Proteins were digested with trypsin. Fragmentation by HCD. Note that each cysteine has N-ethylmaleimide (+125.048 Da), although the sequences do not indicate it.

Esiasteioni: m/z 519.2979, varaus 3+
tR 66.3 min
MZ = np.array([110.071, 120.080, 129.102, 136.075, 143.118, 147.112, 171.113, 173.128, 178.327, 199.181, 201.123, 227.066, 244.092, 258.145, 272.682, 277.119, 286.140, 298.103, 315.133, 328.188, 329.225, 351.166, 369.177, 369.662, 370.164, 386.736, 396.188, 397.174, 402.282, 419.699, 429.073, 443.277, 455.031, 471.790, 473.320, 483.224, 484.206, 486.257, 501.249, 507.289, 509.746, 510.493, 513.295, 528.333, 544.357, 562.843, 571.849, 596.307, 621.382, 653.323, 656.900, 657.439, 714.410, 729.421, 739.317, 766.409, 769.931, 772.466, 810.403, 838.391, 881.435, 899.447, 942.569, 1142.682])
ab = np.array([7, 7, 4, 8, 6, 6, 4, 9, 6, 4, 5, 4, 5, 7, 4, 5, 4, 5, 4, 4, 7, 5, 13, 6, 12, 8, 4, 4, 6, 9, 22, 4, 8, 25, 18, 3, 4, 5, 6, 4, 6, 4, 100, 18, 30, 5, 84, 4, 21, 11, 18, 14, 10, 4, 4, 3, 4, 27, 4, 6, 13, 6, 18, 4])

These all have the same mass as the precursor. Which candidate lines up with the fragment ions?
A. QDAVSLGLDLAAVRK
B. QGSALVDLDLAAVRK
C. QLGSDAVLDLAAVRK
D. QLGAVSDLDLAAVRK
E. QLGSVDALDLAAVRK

Option: A; peptide: QDAVSLGLDLAAVRK. In terms of matched b and y ions, the counts are 21 for A, 12 for B, 13 for C, 12 for D and 12 for E.

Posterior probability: 0.99
What each peak is: y1-H2O at 129.102, int. AV-CO at 143.118, y1 at 147.112, int. AV at 171.113, int. SL-CO at 173.128, int. SL at 201.123, b2-NH3 at 227.066, b2 at 244.092, int. AVS at 258.145, y5++ at 272.682, int. DAV at 286.140, b3-NH3 at 298.103, b3 at 315.133, y6++ at 329.225, y7++ at 386.736, b4-H2O at 396.188, b4-NH3 at 397.174, y3 at 402.282, y8++ at 443.277, y9++ at 471.790, y4 at 473.320, b5-H2O at 483.224, b5-NH3 at 484.206, parent-H2O+++ at 513.295, y10++ at 528.333, y5 at 544.357, y11-H2O++ at 562.843, y11++ at 571.849, b6-H2O at 596.307, y12++ at 621.382, b7-H2O at 653.323, y13++ at 656.900, y6 at 657.439, y14++ at 714.410, b8-H2O at 766.409, y7 at 772.466, b9-H2O at 881.435, b9 at 899.447, y9 at 942.569, y11 at 1142.682